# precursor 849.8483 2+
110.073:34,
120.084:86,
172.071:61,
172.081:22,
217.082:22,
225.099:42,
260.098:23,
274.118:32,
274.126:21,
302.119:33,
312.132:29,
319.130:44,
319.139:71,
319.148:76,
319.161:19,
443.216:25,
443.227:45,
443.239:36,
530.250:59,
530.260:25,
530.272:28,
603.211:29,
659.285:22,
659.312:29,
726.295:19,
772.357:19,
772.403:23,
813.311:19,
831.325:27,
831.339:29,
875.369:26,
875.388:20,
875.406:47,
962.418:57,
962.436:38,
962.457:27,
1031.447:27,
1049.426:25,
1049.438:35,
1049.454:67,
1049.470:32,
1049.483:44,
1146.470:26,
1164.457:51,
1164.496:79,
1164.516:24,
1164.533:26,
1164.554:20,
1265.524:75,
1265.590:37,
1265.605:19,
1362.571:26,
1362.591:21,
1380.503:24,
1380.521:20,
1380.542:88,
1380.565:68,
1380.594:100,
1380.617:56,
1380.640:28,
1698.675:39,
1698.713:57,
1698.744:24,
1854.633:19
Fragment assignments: y4 = 443.23, y5 = 530.26, y6 = 659.31, y8 = 875.39, y9 = 962.42, y10 = 1049.45, y11 = 1164.50, y12 = 1265.52, y13 = 1380.57, b2 = 172.07, b3 = 319.14, y10-H2O = 1031.45, y11-H2O = 1146.47, y13-H2O = 1362.57, b3-NH3 = 302.12, internal-SHS = 312.13, Imm-H = 110.07
Possible identities: {"NGFDTDSSCLESHSSL": 0.99}
Modified residues: none; Molecular formula: C68H103N19O30S; Calculated monoisotopic mass: 1697.6839 Da; Mass error: -1.1 ppm; Backbone bonds with an ion: 10 of 15; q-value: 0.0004; Precursor neutral mass: 1697.682 Da; Order not fixed by the main ion series: N1-G2, C9-L10, H13-L16

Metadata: Organism(s): Homo sapiens. Protease digestion: not performed. Mass spectrometer used: TripleTOF 5600.